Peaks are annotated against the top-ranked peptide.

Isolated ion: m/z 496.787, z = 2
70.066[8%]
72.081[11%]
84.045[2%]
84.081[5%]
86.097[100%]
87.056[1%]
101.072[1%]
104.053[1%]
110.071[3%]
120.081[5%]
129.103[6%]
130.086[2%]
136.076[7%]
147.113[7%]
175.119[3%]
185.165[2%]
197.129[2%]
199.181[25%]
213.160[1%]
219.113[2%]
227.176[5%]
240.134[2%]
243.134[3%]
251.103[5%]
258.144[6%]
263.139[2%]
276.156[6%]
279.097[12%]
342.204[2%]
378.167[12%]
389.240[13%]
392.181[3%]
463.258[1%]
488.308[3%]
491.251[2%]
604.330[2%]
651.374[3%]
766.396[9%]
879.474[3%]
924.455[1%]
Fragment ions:
72.081  V immonium
84.045  E-H2O immonium
84.081  K-NH3 immonium
86.097  L/I immonium
129.103  y1-H2O
130.086  y1-NH3
136.076  Y immonium
147.113  y1
185.165  internal VL-CO
199.181  a2
213.160  internal VL
227.176  b2
243.134  internal LE
251.103  internal DY-CO
258.144  y2-H2O
263.139  internal YV
276.156  y2
279.097  internal DY
342.204  b3
378.167  internal DYV
389.240  y3
392.181  internal LDY
488.308  y4
491.251  internal LDYV
604.330  b5
651.374  y5
766.396  y6
879.474  y7
Suggested sequence: LLDYVLEK (almost certain)
PTMs: none; Chemical formula: C47H77N9O14; Theoretical neutral mass: 991.5590 Da; Intensity explained: 89%; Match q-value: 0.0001; Residues whose order the peaks leave open: none

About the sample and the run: The digesting enzyme was trypsin. The instrument in this experiment was Q Exactive; ions were fragmented by HCD.